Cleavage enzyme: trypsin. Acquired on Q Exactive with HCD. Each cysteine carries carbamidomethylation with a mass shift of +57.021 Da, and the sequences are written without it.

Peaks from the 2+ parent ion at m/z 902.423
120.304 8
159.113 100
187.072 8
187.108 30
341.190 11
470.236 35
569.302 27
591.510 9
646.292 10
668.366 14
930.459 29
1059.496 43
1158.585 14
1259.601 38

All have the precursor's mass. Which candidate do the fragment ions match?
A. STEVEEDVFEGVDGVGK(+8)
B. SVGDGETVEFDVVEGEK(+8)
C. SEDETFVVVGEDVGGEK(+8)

Option B, SVGDGETVEFDVVEGEK(+8). Matches among the b and y ions: 0 for A, 9 for B and 1 for C.

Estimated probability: 99%
Interpreted peaks:
y3: 341.190
y4: 470.236
y5: 569.302
y6: 668.366
y8: 930.459
y9: 1059.496
y10: 1158.585
y11: 1259.601
b2: 187.108
a2: 159.113
internal-GE: 187.072